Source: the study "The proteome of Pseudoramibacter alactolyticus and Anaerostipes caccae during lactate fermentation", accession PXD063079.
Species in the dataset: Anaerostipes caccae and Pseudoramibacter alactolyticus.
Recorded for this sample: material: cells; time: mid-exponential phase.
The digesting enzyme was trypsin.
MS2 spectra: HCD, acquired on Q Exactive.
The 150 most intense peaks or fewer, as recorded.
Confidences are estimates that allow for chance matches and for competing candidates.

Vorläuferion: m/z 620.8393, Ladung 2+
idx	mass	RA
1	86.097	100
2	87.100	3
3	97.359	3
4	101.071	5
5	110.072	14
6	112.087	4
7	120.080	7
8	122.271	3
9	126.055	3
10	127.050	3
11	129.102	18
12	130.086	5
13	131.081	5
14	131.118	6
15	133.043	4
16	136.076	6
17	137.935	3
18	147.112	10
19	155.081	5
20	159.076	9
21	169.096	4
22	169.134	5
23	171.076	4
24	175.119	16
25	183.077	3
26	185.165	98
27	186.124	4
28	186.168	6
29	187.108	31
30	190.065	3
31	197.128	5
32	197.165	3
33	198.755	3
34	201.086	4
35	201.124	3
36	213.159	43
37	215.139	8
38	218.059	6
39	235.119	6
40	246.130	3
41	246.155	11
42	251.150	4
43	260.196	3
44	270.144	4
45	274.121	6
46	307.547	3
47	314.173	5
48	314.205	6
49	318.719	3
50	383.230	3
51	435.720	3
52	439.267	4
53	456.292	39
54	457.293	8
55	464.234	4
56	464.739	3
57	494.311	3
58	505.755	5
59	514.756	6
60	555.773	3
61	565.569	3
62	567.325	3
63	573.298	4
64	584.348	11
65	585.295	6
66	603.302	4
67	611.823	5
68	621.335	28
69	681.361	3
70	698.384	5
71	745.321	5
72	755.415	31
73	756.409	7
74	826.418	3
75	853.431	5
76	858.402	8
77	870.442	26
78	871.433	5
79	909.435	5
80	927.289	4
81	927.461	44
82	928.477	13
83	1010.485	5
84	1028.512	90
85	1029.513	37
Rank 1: VITGN[Deamidated]GNQPLAR
Probability: 99%
Modified residues: deamidation on N5
Chemical formula: C52H89N17O18
Precursor error: +5.6 ppm
Explained intensity: 68%
From protein: Ribose-phosphate pyrophosphokinase (prs, E6MGM8)
Residues: 16-27
Taxon: Pseudoramibacter alactolyticus
Order not shown by the fragments: V1-I2, P9-L10
Peaks accounted for: 86.10 [imm. L/I], 87.10 [imm. L/I M+1], 101.07 [imm. Q], 112.09 [imm. R-NH3], 131.08 [internal-TG-CO], 159.08 [internal-TG], 175.12 [y1], 185.17 [a2], 186.17 [a2 M+1], 197.13 [internal-IT-H2O], 213.16 [b2], 215.14 [internal-IT], 246.16 [y2], 314.21 [b3], 435.72 [y8 2+], 439.27 [y4-NH3], 456.29 [y4], 457.29 [y4 M+1], 464.23 [y9 2+], 464.74 [y9 2+ M+1], 505.76 [y10-H2O 2+], 514.76 [y10 2+], 567.33 [y5-NH3], 584.35 [y5], 611.82 [parent-H2O 2+], 681.36 [y6-NH3], 698.38 [y6], 755.42 [y7], 870.44 [y8], 927.46 [y9], 1010.49 [y10-H2O], 1028.51 [y10], 1029.51 [y10 M+1]